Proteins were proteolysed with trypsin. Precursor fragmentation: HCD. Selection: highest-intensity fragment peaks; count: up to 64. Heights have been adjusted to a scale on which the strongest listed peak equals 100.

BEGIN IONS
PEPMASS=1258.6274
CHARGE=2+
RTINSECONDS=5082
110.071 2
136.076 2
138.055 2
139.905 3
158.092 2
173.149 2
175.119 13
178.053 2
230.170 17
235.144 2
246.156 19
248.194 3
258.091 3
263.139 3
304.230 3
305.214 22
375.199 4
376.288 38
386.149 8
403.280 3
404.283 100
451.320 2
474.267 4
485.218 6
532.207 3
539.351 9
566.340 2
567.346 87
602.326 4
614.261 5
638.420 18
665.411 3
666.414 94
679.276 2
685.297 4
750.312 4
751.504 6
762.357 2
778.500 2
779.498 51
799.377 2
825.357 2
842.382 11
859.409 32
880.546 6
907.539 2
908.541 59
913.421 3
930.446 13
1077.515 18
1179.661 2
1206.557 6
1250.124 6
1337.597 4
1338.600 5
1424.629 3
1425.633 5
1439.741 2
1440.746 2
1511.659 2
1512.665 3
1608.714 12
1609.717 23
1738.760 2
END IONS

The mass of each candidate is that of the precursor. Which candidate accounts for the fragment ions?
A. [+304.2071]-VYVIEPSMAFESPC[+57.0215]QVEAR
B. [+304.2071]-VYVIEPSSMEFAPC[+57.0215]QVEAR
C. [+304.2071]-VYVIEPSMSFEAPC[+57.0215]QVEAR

B ([+304.2071]-VYVIEPSSMEFAPC[+57.0215]QVEAR). Count of matched b and y ions: 15 for A, 21 for B and 17 for C.

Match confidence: confident, 99%
Annotated peaks:
136.076: Y immonium
158.092: y1-NH3
175.119: y1
235.144: internal YV-CO
246.156: y2
258.091: internal PC[+57.0215]
263.139: internal YV
305.214: intact tag
375.199: y3
376.288: a1
386.149: internal PC[+57.0215]Q
404.283: b1
474.267: y4
485.218: internal PC[+57.0215]QV
532.207: internal PSSME
539.351: a2
567.346: b2
602.326: y5
614.261: internal PC[+57.0215]QVE
638.420: a3
666.414: b3
679.276: internal PSSMEF
685.297: internal PC[+57.0215]QVEA
751.504: a4
762.357: y6
779.498: b4
842.382: y7-NH3
859.409: y7
880.546: a5
908.541: b5
913.421: y8-NH3
930.446: y8
1077.515: y9
1179.661: b8
1206.557: y10
1250.124: p-NH3++
1337.597: y11
1338.600: y11 iso1
1424.629: y12
1425.633: y12 iso1
1439.741: b10
1440.746: b10 iso1
1511.659: y13
1512.665: y13 iso1
1608.714: y14
1609.717: y14 iso1